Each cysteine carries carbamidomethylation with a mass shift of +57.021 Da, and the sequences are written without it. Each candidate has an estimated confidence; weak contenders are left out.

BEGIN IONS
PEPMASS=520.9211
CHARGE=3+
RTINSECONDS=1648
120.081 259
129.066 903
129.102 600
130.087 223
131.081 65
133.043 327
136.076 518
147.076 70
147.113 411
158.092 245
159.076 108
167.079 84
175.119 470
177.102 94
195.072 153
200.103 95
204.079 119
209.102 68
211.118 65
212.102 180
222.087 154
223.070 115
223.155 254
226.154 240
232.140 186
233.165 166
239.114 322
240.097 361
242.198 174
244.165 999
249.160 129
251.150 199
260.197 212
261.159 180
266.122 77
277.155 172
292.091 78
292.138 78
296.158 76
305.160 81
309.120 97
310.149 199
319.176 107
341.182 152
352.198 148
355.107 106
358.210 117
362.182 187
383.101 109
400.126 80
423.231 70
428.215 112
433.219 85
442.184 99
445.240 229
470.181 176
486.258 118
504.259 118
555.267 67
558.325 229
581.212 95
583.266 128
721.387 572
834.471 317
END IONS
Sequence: EQCATHIYLSNPK, very strong
Calculated monoisotopic mass: 1559.7402 Da | Intensity explained: 47% | Bond coverage: 7 of 12 | Species: Proteus mirabilis
Assigned peaks: 129.102 -> y1-18, 130.087 -> y1-17, 133.043 -> C(cam) immonium, 136.076 -> Y immonium, 147.113 -> y1, 226.154 -> y2-18, 240.097 -> b2-18, 244.165 -> y2, 292.138 -> int. ATH-18, 310.149 -> int. ATH, 341.182 -> y3-17, 352.198 -> int. THI, 358.210 -> y3, 400.126 -> b3-18, 428.215 -> y4-17, 445.240 -> y4, 470.181 -> int. CATH, 558.325 -> y5, 721.387 -> y6, 834.471 -> y7

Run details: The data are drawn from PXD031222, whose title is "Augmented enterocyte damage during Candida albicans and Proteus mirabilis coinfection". The study covers Candida albicans and Proteus mirabilis HI4320. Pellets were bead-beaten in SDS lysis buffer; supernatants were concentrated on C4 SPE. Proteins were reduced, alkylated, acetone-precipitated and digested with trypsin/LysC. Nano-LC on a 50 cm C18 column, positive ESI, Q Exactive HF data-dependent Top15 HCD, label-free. Experimental condition: strain: HI4320; medium: KBM cell culture medium; treatment: none (unconditioned medium); time: 5 h. Enzyme used for proteolysis: trypsin. These spectra were measured on Q Exactive HF.